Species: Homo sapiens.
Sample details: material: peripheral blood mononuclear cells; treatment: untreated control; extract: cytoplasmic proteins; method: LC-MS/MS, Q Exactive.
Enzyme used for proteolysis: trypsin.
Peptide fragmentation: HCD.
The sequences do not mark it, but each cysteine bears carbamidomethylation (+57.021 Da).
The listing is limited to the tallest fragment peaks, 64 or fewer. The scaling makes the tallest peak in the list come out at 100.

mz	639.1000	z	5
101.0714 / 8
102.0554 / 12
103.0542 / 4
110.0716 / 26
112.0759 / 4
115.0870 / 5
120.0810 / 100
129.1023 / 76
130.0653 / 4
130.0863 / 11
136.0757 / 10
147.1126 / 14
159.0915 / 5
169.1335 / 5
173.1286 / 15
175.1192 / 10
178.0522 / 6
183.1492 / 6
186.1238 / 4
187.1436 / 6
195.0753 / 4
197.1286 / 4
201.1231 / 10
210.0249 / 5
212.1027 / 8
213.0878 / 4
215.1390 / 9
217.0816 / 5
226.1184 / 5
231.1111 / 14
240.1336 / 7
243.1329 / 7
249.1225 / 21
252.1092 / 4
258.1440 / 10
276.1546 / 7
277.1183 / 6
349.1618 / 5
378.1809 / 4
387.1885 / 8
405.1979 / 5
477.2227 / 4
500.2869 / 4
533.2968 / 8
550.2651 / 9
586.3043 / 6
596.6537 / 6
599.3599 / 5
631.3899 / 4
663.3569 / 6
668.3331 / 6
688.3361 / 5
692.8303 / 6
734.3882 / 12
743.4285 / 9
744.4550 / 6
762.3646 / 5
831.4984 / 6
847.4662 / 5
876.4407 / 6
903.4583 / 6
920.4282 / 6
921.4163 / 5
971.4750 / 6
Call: EFFPN(+0.98)HQWVKEETQEDKDCPIKEEK
Est. probability: 30%
Could also be: EFFPNHQWVKEETQ(+0.98)EDKDCPIKEEK (confidence 20%); EFFPNHQ(+0.98)WVKEETQEDKDCPIKEEK (confidence 20%); EFFPNHQWVKEETQEDKDCPIKEEK as its M+1 isotope (confidence 20%)
Protein match: Tyrosine-protein phosphatase non-receptor type 1 (PTPN1, P18031)
Protein positions: 326-350
Taxon: Homo sapiens
Peak identities for the leading candidate:
Q immonium	101.07
a1	102.06
H immonium	110.07
F immonium	120.08
y1-H2O	129.10
y1-NH3	130.09
y1	147.11
W immonium	159.09
a2	249.12
y2-H2O	258.14
y2	276.15
b2	277.12
y3-H2O	387.19
y3	405.20
y4	533.30
y6	743.43
y7	903.46